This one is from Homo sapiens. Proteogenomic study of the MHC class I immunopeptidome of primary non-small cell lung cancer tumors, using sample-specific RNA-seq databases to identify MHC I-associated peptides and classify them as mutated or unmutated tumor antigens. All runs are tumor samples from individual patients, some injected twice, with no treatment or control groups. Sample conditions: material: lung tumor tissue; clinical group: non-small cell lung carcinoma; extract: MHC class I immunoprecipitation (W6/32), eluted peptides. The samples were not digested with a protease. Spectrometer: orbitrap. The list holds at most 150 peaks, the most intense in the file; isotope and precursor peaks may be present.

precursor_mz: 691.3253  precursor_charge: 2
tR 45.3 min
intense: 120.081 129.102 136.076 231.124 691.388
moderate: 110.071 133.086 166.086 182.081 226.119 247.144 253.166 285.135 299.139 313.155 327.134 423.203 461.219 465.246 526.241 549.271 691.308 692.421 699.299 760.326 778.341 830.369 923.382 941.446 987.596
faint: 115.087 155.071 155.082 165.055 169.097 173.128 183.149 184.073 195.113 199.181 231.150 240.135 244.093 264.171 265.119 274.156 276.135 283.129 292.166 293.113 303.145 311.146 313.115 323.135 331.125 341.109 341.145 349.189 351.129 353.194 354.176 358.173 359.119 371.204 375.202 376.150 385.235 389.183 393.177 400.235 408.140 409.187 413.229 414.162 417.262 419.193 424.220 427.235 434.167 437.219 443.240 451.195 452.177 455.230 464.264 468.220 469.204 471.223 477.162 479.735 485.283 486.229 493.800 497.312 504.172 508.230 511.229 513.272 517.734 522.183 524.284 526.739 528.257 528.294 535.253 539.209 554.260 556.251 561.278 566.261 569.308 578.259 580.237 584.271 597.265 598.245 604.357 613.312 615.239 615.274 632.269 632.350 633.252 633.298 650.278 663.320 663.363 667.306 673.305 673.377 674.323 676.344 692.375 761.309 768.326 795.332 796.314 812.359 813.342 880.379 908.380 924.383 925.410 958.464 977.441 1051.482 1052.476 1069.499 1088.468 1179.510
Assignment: KYYEDNKQFF, probability 99%
Modifications: none | Backbone bonds with an ion: 8 of 9 | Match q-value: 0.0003
Assignments:
120.08 immonium F
136.08 immonium Y
166.09 y1
264.17 a2
274.16 b2-H2O
292.17 b2
313.16 y2
341.11 EDN-H2O internal
341.15 b5-H2O²⁺
358.17 DNK internal
359.12 EDN internal
371.20 NKQ internal
408.14 YED internal
423.20 y3-H2O
427.24 a3
437.22 b3-H2O
455.23 b3
471.22 b7²⁺
486.23 DNKQ internal
522.18 YEDN internal
526.24 b8-H2O²⁺
526.74 b8-H2O²⁺+i
535.25 b8²⁺
566.26 b4-H2O
569.31 y4
584.27 b4
699.30 b5
795.33 b6-H2O
796.31 b6-NH3
813.34 b6
941.45 b7
1051.48 b8-H2O
1069.50 b8